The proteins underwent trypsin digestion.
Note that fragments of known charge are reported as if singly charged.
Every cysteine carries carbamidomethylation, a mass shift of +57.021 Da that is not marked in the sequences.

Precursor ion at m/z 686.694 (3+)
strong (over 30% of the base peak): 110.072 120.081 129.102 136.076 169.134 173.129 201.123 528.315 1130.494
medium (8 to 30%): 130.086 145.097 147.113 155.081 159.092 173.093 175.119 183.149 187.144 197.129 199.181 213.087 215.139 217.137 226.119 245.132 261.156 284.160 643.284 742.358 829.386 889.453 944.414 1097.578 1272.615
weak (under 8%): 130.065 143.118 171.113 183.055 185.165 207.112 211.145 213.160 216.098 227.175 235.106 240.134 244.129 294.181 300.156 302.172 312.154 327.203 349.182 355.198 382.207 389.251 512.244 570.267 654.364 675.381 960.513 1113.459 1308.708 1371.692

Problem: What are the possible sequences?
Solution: SLTAYTNPLHADVFPGINK
Probability: 99%

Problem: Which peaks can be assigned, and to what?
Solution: 110.072 [imm H]; 120.081 [imm F]; 129.102 [y1-H2O]; 130.086 [y1-NH3]; 136.076 [imm Y]; 143.118 [int(GI-CO)]; 145.097 [int(TA-CO)]; 147.113 [y1]; 155.081 [int(PG)]; 171.113 [int(GI)]; 173.093 [int(TA)]; 173.129 [a2]; 183.149 [int(PL-CO)]; 187.144 [int(LT-CO)]; 197.129 [int(LT-H2O)]; 201.123 [b2]; 207.112 [int(AY-CO)]; 211.145 [int(PL)]; 215.139 [int(LT)]; 216.098 [int(TN)]; 235.106 [int(AY)]; 244.129 [y2-NH3]; 261.156 [y2]; 284.160 [b3-H2O]; 302.172 [b3]; 355.198 [b4-H2O]; 382.207 [int(PGIN)]; 528.315 [y5]; 654.364 [y12++]; 675.381 [y6]; 960.513 [y9]; 1097.578 [y10]